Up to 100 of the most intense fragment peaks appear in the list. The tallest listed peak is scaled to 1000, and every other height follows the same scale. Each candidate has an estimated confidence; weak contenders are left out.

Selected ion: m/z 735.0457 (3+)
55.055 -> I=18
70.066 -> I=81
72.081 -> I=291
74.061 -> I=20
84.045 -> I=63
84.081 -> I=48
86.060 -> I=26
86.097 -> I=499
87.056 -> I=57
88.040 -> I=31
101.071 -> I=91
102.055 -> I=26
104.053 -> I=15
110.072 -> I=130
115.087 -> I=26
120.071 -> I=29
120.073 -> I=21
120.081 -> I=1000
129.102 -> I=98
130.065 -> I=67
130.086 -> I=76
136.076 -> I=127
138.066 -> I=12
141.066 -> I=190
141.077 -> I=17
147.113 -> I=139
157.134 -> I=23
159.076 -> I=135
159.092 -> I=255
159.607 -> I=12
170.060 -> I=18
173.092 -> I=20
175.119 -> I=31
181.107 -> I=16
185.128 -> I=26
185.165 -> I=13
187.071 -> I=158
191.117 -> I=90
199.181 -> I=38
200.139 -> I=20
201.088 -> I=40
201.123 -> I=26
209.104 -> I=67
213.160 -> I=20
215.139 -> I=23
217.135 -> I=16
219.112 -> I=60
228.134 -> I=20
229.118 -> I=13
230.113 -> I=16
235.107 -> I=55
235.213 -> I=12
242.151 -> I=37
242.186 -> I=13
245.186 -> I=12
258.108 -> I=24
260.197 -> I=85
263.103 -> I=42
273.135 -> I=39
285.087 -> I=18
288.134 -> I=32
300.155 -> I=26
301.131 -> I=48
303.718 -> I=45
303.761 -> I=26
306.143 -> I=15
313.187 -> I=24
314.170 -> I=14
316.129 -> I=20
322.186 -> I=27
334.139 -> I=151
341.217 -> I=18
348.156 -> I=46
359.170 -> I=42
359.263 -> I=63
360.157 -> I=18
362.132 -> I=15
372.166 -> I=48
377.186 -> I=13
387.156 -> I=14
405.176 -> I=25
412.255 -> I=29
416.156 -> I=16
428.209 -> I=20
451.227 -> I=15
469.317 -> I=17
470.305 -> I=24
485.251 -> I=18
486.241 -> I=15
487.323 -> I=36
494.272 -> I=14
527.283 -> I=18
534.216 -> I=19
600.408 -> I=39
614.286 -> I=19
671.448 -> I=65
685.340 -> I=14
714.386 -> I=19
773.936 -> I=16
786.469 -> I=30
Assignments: 147.113 (y1 +K) | 74.061 (y1++) | 260.197 (y2 +L) | 359.263 (y3 +V) | 487.323 (y4 +Q) | 600.408 (y5 +L) | 671.448 (y6 +A) | 786.469 (y7 +D) | 187.071 (b2 +AD) | 334.139 (b3 +F) | 405.176 (b4 +A) | 534.216 (b5 +E) | 129.102 (y1-H2O) | 130.086 (y1-NH3) | 242.186 (y2-H2O) | 316.129 (b3-H2O) | 159.076 (a2) | 306.143 (a3) | 157.134 (internal LA-CO) | 173.092 (internal AE-CO) | 181.107 (internal AH-CO) | 185.128 (internal LA) | 185.165 (internal VL-CO) | 191.117 (internal FA-CO) | 200.139 (internal QV-CO) | 201.088 (internal AE) | 209.104 (internal AH) | 213.160 (internal VL) | 219.112 (internal FA) | 228.134 (internal QV) | 235.107 (internal DF-CO) | 242.151 (internal LQ) | 263.103 (internal DF) | 273.135 (internal HY-CO) | 300.155 (internal DAL) | 301.131 (internal HY) | 313.187 (internal ALQ) | 314.170 (internal AEL) | 322.186 (internal LAH) | 341.217 (internal LQV) | 348.156 (internal FAE) | 372.166 (internal AHY) | 412.255 (internal ALQV) | 416.156 (internal NWD) | 451.227 (internal ELAH) | 485.251 (internal LAHY) | 72.081 (imm(V)) | 84.045 (imm(E-H2O)) | 84.081 (imm(K-NH3)) | 86.097 (imm(L/I)) | 87.056 (imm(N)) | 88.040 (imm(D)) | 101.071 (imm(Q)) | 102.055 (imm(E)) | 110.072 (imm(H)) | 120.081 (imm(F)) | 136.076 (imm(Y)) | 159.092 (imm(W))
Peptide candidates:
1. ADFAELAHYVNWDALQVLK 99%
Elemental formula: C103H151N25O29; Theoretical neutral mass: 2202.1110 Da; Share of listed intensity explained: 81%; Bond coverage: 11 of 18; Source protein: Phosphoenolpyruvate carboxylase (ppcA, A0ABM9MYX5); Location: 420-438; Species: Fructobacillus tropaeoli; Precursor neutral mass: 2202.115 Da; Order not fixed by the main ion series: A1-D2, L6-W12

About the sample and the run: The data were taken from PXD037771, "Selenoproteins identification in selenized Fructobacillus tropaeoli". Sampled organism(s): Fructobacillus tropaeoli. Recorded for this sample: strain: CRL 2034; material: cell-free extract; medium: MRSf; time: 24 h growth; extract: size-exclusion chromatography selenium peak fraction, trypsin digest. Digested with trypsin. Acquired on Q Exactive HF with HCD.